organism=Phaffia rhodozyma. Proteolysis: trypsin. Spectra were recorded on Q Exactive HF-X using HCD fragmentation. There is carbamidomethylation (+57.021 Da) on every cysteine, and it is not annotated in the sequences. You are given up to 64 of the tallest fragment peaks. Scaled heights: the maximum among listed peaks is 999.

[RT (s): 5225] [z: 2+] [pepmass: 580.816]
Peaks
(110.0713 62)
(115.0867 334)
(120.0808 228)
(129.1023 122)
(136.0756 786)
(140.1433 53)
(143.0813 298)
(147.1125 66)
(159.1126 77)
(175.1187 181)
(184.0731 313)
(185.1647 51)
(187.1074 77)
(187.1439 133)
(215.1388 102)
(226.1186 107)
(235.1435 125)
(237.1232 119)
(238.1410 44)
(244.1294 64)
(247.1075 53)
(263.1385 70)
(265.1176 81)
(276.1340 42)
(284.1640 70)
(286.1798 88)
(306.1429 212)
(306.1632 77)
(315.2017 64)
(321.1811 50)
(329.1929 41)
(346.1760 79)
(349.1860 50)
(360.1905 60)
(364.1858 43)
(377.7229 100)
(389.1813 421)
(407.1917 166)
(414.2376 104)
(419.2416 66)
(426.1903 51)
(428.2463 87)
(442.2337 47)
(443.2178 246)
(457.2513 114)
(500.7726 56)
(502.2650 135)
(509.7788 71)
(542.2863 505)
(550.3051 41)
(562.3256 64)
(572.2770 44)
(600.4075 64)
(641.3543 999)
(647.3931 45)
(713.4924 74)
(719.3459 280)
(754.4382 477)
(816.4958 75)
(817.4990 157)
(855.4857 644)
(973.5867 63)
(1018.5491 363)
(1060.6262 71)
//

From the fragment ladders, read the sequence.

Precursor at m/z 580.816 and 2+, hence neutral mass 1159.617 Da.

y ions read from the C-terminal end; the starting point is water plus a proton (19.018):
y1 175.1187: +156.1009 = R
y3 443.2178: +268.0991 = a gap that could be H + M
y4 542.2863: +99.0685 = V
y5 641.3543: +99.0680 = V
y6 754.4382: +113.0839 = L/I
y8 1018.5491: +264.1109 = a gap that could be T + Y
Beyond the last y ion, up to the whole peptide (MH+): 142.08 = tentatively A + A

b ions: N-terminus first, starting mass one proton (1.007):
b(n) 143.0813: +142.0740 = tentatively A + A
b(n) 306.1429: +163.0616 = Y
b(n) 407.1917: +101.0488 = T

Putting the steps together: [gap 142.0740]YTLVV[gap 268.0991]R. This is not a full sequence. Any L could be I.

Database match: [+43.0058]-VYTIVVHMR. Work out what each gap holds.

The gap of 142.0740 is [+43.0058]-V, calculated 142.074.
The gap of 268.0991 is HM, calculated 268.099.
Total: 1159.617 Da calculated, 1159.617 Da from the precursor.

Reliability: high, 85%
Peak identities: 641.3543 -> y5, 136.0756 -> imm Y, 542.2863 -> y4, 754.4382 -> y6, 389.1813 -> b3-H2O, 1018.5491 -> y8, 115.0867 -> a1, 143.0813 -> b1, 443.2178 -> y3, 306.1429 -> b2, 175.1187 -> y1, 407.1917 -> b3, 502.2650 -> b4-H2O, 187.1439 -> int. TI-CO, 237.1232 -> int. YT-CO, 215.1388 -> int. TI, 377.7229 -> y6^2, 265.1176 -> int. YT, 509.7788 -> y8^2, 110.0713 -> imm H, 500.7726 -> y8-H2O^2, 247.1075 -> int. YT-H2O, 426.1903 -> y3-NH3, 321.1811 -> y5^2